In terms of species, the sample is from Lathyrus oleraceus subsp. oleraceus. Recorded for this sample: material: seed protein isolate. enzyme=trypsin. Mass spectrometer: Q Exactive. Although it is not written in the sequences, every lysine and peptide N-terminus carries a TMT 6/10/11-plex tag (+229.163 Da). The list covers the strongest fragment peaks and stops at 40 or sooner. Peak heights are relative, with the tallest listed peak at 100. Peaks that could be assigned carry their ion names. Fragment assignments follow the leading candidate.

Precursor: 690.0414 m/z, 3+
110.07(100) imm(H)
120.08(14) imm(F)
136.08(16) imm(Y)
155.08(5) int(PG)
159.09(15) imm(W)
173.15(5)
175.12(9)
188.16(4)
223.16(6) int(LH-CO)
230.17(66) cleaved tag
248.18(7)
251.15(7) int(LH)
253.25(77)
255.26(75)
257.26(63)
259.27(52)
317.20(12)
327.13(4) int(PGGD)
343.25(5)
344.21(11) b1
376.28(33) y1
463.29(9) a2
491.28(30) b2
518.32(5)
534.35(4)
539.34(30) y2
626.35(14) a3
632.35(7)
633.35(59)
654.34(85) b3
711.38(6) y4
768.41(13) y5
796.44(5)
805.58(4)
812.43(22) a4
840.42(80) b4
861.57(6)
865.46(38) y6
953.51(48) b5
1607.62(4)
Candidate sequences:
1. NFYWLHLPGGDYK - secure
Mods: only the fixed ones; Molecular formula: C95[13C]8H144N20[15N]2O23; Calculated monoisotopic mass: 2067.0984 Da; Error: +1.9 ppm; From protein: Lysosomal beta A mannosidase (KIW84_064049, A0A9D5A8K4); Location: 782-794; Measured neutral mass: 2067.102 Da; Residues the ladder does not order: H6-L7, G10-D11